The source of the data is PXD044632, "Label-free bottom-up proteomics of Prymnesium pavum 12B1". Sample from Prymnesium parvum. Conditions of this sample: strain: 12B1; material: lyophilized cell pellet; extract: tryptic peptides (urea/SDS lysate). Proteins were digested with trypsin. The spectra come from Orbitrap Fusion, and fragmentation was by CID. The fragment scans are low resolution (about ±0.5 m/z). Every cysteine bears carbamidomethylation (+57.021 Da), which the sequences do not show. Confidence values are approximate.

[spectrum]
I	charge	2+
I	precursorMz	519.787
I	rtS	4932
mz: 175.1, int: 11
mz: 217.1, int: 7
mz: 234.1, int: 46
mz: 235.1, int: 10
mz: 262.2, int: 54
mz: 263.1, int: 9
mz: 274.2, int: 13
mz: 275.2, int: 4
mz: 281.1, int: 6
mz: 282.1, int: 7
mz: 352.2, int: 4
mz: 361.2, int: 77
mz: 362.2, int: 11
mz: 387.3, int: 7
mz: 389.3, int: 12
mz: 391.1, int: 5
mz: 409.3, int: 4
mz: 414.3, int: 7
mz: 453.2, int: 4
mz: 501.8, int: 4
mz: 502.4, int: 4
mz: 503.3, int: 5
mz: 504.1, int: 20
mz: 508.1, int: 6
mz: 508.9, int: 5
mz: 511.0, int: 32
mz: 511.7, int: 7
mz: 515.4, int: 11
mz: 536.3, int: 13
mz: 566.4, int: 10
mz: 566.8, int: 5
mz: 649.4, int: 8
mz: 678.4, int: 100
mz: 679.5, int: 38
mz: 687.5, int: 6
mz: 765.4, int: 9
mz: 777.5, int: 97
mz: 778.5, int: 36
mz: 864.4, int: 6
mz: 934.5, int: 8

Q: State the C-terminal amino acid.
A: That is arginine (R).

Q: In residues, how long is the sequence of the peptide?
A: It has 8 residues.

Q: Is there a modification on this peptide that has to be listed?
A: No, none to report.

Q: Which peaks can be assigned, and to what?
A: 678.4 -> y5, 777.5 -> y6, 361.2 -> b3, 262.2 -> b2, 234.1 -> a2, 679.5 -> y5 M+1, 778.5 -> y6 M+1, 511.0 -> parent-18^2, 274.2 -> y2, 389.3 -> y6^2, 515.4 -> y4, 362.2 -> b3 M+1, 175.1 -> y1, 765.4 -> b6, 387.3 -> y3, 864.4 -> b7

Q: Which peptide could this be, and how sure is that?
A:
1) NFVYQLVR [very strong, 99%]

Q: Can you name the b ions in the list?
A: b2, b3, b6 and b7.

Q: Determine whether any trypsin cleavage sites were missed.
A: Zero.

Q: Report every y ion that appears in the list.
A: y1, y2, y3, y4, y5 and y6.

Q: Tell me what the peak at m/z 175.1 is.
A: The ion y1 gives the peak at m/z 175.1; it corresponds to the last residue (R), charge 1+.